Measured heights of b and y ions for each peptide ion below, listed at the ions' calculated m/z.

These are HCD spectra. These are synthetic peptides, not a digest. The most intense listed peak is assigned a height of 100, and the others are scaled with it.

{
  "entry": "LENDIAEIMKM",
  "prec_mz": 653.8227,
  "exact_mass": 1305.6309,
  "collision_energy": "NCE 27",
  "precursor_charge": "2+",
  "productMz": [150.058, 243.134, 278.153, 357.177, 409.194, 472.204, 522.278, 532.759, 585.288, 597.281, 651.320, 656.325, 722.358, 785.368, 835.442, 898.452, 950.469, 1029.492, 1064.511, 1193.554],
  "intensity": [5.1, 61.9, 29.8, 7.3, 21.0, 27.4, 15.5, 2.3, 8.0, 2.3, 17.8, 12.9, 54.5, 8.7, 21.7, 6.7, 20.1, 5.3, 100.0, 21.2],
  "label": ["y1", "b2", "y2", "b3", "y3", "b4", "y4", "y9 2+", "b5", "y10 2+", "y5", "b6", "y6", "b7", "y7", "b8", "y8", "b9", "y9", "y10"]
}

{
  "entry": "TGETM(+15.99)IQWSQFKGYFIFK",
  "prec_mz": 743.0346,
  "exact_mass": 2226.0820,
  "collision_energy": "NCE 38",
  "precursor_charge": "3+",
  "productMz": [147.113, 159.076, 288.119, 294.181, 407.265, 536.202, 554.334, 632.840, 649.286, 717.397, 725.880, 774.419, 846.451, 902.513, 1049.582, 1177.641, 1264.672, 1450.752],
  "intensity": [63.6, 93.4, 42.4, 100.0, 17.7, 3.6, 14.1, 11.2, 3.4, 9.3, 9.4, 47.2, 2.7, 21.2, 16.4, 8.5, 18.8, 15.1],
  "label": ["y1", "b2", "b3", "y2", "y3", "b5", "y4", "y10 2+", "b6", "y5", "y11 2+", "y6", "y13 2+", "y7", "y8", "y9", "y10", "y11"]
}

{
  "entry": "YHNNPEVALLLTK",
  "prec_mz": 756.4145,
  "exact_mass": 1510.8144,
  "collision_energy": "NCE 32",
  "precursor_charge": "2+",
  "productMz": [147.113, 248.160, 301.130, 361.245, 415.172, 427.693, 463.212, 474.329, 492.310, 519.754, 529.215, 587.413, 658.450, 674.883, 755.311, 757.518, 854.379, 886.561, 925.416, 983.614, 1038.500, 1097.656, 1151.584, 1211.699, 1264.668],
  "intensity": [11.2, 24.7, 100.0, 15.2, 22.7, 2.5, 9.7, 12.7, 2.4, 5.5, 16.1, 8.5, 11.1, 25.1, 1.8, 4.6, 5.6, 2.2, 11.9, 37.7, 16.3, 13.0, 13.6, 38.4, 3.7],
  "label": ["y1", "y2", "b2", "y3", "b3", "b7 2+", "b8 2+", "y4", "y9 2+", "b9 2+", "b4", "y5", "y6", "y12 2+", "b6", "y7", "b7", "y8", "b8", "y9", "b9", "y10", "b10", "y11", "b11"]
}

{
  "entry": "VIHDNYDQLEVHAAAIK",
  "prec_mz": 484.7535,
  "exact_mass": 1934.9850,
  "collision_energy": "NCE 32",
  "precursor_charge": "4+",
  "productMz": [147.113, 213.160, 260.197, 290.148, 305.687, 331.234, 350.219, 355.221, 402.271, 419.743, 429.193, 465.246, 473.308, 476.285, 540.314, 579.289, 597.828, 610.367, 612.979, 709.436, 732.349, 736.381, 742.352, 793.894, 803.386, 838.478, 857.379, 951.562, 985.437],
  "intensity": [78.5, 4.7, 17.8, 4.6, 44.1, 8.5, 24.8, 43.1, 18.3, 34.9, 24.1, 30.7, 49.6, 65.4, 6.9, 100.0, 18.9, 66.7, 5.2, 43.9, 9.6, 15.1, 33.4, 4.9, 15.5, 46.0, 25.8, 13.7, 5.3],
  "label": ["y1", "b2", "y2", "b5 2+", "y6 2+", "y3", "b3", "y7 2+", "y4", "y8 2+", "b7 2+", "b4", "y5", "y9 2+", "y10 2+", "b5", "y11 2+", "y6", "y16 3+", "y7", "b12 2+", "y13 2+", "b6", "y14 2+", "b14 2+", "y8", "b7", "y9", "b8"]
}

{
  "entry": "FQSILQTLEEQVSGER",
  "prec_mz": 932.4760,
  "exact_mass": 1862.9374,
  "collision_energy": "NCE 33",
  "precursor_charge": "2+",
  "productMz": [175.119, 276.134, 361.183, 363.166, 448.215, 476.250, 547.283, 675.342, 804.385, 933.427, 1046.511, 1147.559, 1275.618, 1388.702, 1501.786, 1588.818],
  "intensity": [28.2, 83.3, 12.4, 48.9, 38.2, 14.8, 13.3, 23.2, 35.4, 58.2, 52.3, 100.0, 91.6, 91.8, 18.3, 51.0],
  "label": ["y1", "b2", "y3", "b3", "y4", "b4", "y5", "y6", "y7", "y8", "y9", "y10", "y11", "y12", "y13", "y14"]
}